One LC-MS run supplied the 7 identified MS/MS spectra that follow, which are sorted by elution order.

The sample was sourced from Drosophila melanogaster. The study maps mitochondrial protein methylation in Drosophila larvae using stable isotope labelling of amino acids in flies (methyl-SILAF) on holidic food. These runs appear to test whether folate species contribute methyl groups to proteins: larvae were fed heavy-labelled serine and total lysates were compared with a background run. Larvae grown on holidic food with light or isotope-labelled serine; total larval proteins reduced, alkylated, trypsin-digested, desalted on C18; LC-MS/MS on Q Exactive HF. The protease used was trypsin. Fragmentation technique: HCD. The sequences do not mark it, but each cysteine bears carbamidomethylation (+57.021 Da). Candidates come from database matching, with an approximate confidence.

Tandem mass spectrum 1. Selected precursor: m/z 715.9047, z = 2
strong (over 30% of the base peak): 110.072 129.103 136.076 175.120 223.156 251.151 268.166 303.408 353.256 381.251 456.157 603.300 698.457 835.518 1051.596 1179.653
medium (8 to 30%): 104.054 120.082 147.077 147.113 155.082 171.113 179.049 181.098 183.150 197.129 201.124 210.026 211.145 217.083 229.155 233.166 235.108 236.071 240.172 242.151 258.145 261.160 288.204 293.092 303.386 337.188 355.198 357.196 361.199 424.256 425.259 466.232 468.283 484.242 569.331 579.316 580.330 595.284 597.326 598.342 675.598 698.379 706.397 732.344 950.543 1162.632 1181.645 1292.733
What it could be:
* HLQTDHPLSIIR at M+1: confident, 99%
Molecular formula: C63H104N20O18; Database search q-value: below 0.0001; Source protein: Probable phenylalanine--tRNA ligase, mitochondrial (PheRS-m, O16129)
Peak annotations: 251.151: b2; 110.072: imm(H); 223.156: a2; 835.518: y7; 1179.653: y10; 698.457: y6; 1051.596: y9; 175.120: y1; 361.199: b3-H2O; 1292.733: y11; 595.284: b5; 732.344: b6; 950.543: y8; 706.397: p-H2O 2+; 1162.632: y10-NH3; 288.204: y2

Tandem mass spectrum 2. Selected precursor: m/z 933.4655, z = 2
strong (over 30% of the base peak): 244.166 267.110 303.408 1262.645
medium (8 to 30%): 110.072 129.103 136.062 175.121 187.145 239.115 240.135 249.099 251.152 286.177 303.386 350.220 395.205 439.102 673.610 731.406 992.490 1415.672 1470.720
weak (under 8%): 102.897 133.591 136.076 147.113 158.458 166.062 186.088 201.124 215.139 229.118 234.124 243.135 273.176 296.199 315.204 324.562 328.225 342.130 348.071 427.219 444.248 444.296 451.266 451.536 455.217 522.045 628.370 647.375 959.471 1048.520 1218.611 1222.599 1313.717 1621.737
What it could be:
* HEKPWEVSEDALEAPK at M+1: confident, 99%
Molecular formula: C83H125N21O28; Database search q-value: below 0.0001; Source protein: Large ribosomal subunit protein uL18m (mRpL18, Q7JVK1)
Peak annotations: 267.110: b2; 244.166: y2; 1470.720: y13; 395.205: b3; 110.072: imm(H); 129.103: y1-H2O; 239.115: a2; 249.099: b2-H2O; 147.113: y1; 444.248: y4; 628.370: y6; 959.471: y9; 427.219: y4-NH3; 315.204: y3

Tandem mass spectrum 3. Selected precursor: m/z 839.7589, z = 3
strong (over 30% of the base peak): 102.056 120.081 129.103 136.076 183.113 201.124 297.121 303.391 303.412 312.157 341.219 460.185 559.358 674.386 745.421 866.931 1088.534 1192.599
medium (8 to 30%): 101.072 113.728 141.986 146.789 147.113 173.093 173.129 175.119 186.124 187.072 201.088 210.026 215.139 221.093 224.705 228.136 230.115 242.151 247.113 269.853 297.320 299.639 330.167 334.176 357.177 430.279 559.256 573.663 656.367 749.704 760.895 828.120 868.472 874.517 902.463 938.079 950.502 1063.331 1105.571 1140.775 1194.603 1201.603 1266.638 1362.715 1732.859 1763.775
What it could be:
* VTELNVEPDGTGLSCSLAN[+0.9840]NIGKK: fairly confident, 95%
Molecular formula: C105H177N29O40S; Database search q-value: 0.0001; Source protein: Peroxiredoxin-5 (Prx5, Q960M4)
Peak annotations: 312.157: b3-H2O; 559.358: y5; 183.113: b2-H2O; 674.386: y6; 866.931: y17 2+; 1192.599: y11; 745.421: y7; 129.103: y1-H2O; 201.124: b2; 1088.534: y10-NH3; 102.056: imm(E); 1105.571: y10; 1732.859: y17; 147.113: y1; 173.129: a2; 330.167: b3; 760.895: y15 2+; 1362.715: y13; 656.367: b6; 357.177: int. ELN

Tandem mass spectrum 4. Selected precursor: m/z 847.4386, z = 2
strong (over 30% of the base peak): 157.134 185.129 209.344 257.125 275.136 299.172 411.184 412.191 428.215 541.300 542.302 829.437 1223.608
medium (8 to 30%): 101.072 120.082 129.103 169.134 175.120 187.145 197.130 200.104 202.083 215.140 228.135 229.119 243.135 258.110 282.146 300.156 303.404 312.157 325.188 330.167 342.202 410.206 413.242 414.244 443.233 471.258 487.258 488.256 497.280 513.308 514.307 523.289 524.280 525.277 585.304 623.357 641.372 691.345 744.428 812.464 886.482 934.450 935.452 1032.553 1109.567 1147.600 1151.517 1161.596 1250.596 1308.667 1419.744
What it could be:
* ALNSFEGYKVNPVQGA: confident, 99%
Molecular formula: C76H116N20O24; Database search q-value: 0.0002; Source protein: alanine transaminase (Alat, Q9VYD9); Termini: one end was not made by the enzyme
Peak annotations: 257.125: y3-H2O; 299.172: b3; 1223.608: b11; 275.136: y3; 157.134: a2; 185.129: b2; 471.258: y5; 325.188: int. PVQ; 258.110: y3-NH3; 282.146: b3-NH3; 1032.553: y10; 1161.596: y11; 1109.567: b10; 101.072: imm(Q); 1419.744: b13; 120.082: imm(F); 585.304: y6; 812.464: y8; 1308.667: y12

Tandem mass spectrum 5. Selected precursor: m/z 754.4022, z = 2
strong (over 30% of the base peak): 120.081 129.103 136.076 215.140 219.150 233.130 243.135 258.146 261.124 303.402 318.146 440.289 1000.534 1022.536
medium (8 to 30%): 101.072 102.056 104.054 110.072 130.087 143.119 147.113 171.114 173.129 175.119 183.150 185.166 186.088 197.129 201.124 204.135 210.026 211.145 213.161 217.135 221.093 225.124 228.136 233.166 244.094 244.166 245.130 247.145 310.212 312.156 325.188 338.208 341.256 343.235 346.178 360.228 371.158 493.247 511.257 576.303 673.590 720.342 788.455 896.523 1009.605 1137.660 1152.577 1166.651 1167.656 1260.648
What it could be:
* EIIEPSYQMLVGK at M+1: fairly confident, 85%
* none of these: doubtful, 15%
Molecular formula: C68H111N15O21S; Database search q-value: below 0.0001; Source protein: SD23764p (CG3884, Q7JR80)
Peak annotations: 243.135: b2; 136.076: imm(Y); 215.140: a2; 129.103: y1-H2O; 1022.536: y9; 147.113: y1; 204.135: y2; 104.054: imm(M); 720.342: int. PSYQML; 102.056: a1; 130.087: y1-NH3; 338.208: b3-H2O; 101.072: imm(Q); 225.124: b2-H2O

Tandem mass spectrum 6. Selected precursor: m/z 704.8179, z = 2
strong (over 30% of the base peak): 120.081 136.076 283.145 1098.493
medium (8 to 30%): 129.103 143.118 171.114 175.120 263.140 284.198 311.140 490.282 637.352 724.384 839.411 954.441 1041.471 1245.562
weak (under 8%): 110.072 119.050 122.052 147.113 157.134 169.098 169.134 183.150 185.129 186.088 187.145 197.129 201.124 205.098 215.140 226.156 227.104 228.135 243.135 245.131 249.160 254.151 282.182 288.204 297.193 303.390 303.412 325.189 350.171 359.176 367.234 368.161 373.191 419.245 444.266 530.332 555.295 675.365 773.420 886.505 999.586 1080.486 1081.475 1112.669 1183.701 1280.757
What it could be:
* YFGSDDSFAMIR: confident, 99%
Molecular formula: C63H89N15O20S; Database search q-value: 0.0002; Termini: one end was not made by the enzyme
Peak annotations: 136.076: imm(Y); 1098.493: y10; 283.145: a2; 120.081: imm(F); 724.384: y6; 839.411: y7; 954.441: y8; 1041.471: y9; 175.120: y1; 311.140: b2; 1245.562: y11; 637.352: y5; 490.282: y4; 288.204: y2; 419.245: y3; 1080.486: y10-H2O; 205.098: int. FG; 1081.475: y10-NH3; 368.161: b3; 245.131: int. MI

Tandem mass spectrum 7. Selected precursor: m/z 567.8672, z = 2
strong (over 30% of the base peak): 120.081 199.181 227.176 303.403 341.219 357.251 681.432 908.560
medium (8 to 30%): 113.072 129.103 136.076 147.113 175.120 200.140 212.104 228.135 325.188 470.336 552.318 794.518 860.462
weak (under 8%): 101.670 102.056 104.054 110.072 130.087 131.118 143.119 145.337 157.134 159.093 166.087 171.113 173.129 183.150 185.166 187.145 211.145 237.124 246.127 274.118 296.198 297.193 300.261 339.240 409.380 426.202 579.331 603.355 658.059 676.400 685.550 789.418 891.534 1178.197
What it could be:
* LINLPNIPLK: confident, 99%
Molecular formula: C54H95N13O13; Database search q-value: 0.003; Termini: one end was not made by the enzyme
Peak annotations: 199.181: a2; 681.432: y6; 357.251: y3; 908.560: y8; 227.176: b2; 341.219: b3; 212.104: int. PN; 325.188: int. NLP; 794.518: y7; 228.135: int. IN; 200.140: int. IN-CO; 129.103: y1-H2O; 147.113: y1; 470.336: y4; 339.240: y3-H2O; 891.534: y8-NH3; 183.150: int. LP-CO; 130.087: y1-NH3; 211.145: int. LP